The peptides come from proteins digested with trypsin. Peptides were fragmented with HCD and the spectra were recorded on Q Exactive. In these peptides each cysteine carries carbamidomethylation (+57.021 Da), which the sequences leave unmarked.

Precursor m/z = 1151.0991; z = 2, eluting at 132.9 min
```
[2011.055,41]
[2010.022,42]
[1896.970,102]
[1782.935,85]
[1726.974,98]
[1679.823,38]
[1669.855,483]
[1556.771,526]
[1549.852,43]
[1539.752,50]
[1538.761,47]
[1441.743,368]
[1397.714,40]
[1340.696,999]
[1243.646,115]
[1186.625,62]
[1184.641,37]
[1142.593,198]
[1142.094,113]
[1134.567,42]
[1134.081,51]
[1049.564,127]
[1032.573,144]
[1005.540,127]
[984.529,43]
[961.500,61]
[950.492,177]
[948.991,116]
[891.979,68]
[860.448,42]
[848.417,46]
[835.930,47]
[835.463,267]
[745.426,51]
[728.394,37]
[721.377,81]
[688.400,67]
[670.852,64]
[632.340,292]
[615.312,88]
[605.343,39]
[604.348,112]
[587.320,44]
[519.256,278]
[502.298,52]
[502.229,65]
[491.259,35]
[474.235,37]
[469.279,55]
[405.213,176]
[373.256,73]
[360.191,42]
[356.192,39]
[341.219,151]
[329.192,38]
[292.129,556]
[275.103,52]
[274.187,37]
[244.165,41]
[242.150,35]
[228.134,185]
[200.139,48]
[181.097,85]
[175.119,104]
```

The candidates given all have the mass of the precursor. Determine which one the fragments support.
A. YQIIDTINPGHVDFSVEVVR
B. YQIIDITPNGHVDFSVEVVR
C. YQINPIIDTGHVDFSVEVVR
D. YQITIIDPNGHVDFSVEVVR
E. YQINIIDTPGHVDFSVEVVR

Choice E, YQINIIDTPGHVDFSVEVVR. The counts of b and y ions that match are 18 for A, 15 for B, 18 for C, 15 for D and 28 for E.

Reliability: 0.99
Labelled peaks:
* 1340.696 = y12
* 292.129 = b2
* 1556.771 = y14
* 1669.855 = y15
* 1441.743 = y13
* 632.340 = b5
* 519.256 = b4
* 835.463 = y7
* 1142.593 = parent-NH3^2
* 228.134 = int. IN
* 950.492 = y8
* 405.213 = b3
* 341.219 = int. INI
* 1049.564 = y9
* 1005.540 = y18^2
* 948.991 = y17^2
* 1243.646 = y11
* 1142.094 = parent-H2O^2
* 604.348 = a5
* 175.119 = y1
* 1896.970 = y17
* 615.312 = b5-NH3
* 1782.935 = y16
* 721.377 = y13^2
* 373.256 = y3
* 891.979 = y16^2
* 688.400 = y6
* 502.229 = b4-NH3
* 670.852 = y12^2
* 1186.625 = y10
* 961.500 = b8
* 469.279 = int. QINI
* 502.298 = y4
* 275.103 = b2-NH3
* 745.426 = b6
* 1539.752 = y14-NH3
* 200.139 = int. IN-CO
* 1538.761 = y14-H2O
* 860.448 = b7
* 356.192 = int. QIN
* 274.187 = y2
* 728.394 = b6-NH3
* 242.150 = int. QI
* 491.259 = a4